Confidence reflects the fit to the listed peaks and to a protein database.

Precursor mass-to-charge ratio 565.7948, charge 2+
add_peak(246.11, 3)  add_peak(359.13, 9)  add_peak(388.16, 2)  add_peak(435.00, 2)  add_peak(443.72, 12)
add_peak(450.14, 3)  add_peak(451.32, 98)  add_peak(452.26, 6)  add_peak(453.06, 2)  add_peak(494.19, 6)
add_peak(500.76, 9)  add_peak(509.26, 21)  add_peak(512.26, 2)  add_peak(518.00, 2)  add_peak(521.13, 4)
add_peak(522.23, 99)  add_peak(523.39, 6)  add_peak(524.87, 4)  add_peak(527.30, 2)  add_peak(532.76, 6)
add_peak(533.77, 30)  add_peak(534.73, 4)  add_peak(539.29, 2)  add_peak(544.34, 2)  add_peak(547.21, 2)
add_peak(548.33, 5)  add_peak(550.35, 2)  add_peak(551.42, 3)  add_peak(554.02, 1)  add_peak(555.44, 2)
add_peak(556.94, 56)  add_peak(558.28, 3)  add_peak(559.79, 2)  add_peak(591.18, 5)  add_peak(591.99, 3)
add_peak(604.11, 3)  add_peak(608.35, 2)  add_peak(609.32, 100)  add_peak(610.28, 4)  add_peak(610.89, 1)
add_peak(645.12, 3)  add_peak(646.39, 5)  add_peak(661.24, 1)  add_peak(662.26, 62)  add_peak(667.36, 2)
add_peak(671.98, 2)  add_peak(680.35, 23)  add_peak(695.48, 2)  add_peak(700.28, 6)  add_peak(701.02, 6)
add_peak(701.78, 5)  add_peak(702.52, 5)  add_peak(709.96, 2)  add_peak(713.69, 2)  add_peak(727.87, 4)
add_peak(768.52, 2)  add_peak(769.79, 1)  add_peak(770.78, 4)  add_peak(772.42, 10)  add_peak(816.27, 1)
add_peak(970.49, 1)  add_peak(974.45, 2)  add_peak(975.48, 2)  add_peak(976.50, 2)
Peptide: [Acetyl]-AMNYSAK[TMTpro]
Match confidence: 99%
Modified residues: acetylation on the N-terminus and a TMTpro tag on K7; Error: -1.1 ppm; Explained intensity: 76%; Order taken from the database: Y4-A6
Annotation: {"b3": 359.13, "y5^2": 443.72, "y1": 451.32, "y1+i": 452.26, "a4": 494.19, "y6-18^2 or y6-17^2": 500.76, "y6^2": 509.26, "b4 or y2": 522.23, "prec-18^2": 556.94, "b5-18": 591.18, "b5-18+i": 591.99, "y3 or b5": 609.32, "b6-18": 662.26, "b6": 680.35, "y4": 772.42}

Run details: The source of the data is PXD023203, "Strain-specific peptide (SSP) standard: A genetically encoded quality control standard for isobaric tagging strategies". The sample analysed here came from Mus musculus. Cleaved with trypsin. MS2 spectra: CID, acquired on Orbitrap Eclipse. Fragments were measured at unit resolution, so match them within 0.5 m/z.